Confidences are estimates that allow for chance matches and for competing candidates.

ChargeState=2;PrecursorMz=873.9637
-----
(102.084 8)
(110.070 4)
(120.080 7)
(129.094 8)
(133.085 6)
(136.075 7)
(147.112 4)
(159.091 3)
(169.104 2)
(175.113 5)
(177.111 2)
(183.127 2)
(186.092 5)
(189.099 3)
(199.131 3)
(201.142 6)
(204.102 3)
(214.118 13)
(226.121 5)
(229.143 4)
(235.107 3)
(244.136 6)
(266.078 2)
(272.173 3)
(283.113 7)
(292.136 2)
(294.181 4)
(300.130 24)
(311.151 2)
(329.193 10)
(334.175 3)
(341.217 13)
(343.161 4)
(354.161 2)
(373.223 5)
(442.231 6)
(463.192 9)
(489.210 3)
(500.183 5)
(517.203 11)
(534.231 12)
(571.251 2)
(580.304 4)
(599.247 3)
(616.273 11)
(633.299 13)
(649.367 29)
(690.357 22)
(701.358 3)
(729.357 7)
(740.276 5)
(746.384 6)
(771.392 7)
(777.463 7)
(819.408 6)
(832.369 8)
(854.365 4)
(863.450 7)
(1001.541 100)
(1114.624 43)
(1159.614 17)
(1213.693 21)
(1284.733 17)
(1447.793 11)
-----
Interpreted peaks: 329.193: y3 +PGR, 690.357: y6 +PYT, 1001.541: y9 +PTL, 1114.624: y10 +L, 1213.693: y11 +V, 1284.733: y12 +A, 1447.793: y13 +Y, 300.130: b3 +NGQ, 463.192: b4 +Y, 534.231: b5 +A, 633.299: b6 +V, 746.384: b7 +L, 517.203: b5-17, 616.273: b6-17, 729.357: b7-17, 235.107: int. YA, 334.175: int. YAV, 136.075: Imm-Y
Ranked matches:
1) NGQYAVLPTLPYTPGR (highly likely)
Chemical formula: C80H123N21O23 | Monoisotopic mass: 1745.9101 Da | Precursor error: +1.6 ppm | Share of listed intensity explained: 56% | Backbone bonds with an ion: 7 of 15 | Species: Heligmosomoides polygyrus

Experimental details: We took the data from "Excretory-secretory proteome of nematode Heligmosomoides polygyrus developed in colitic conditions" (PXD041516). The biological source of the sample is Heligmosomoides polygyrus bakeri. Conditions of this sample: material: excretory-secretory products; time: L4 stage (6 days post infection). Protein cleavage by trypsin. MS instrument: LTQ Orbitrap Elite.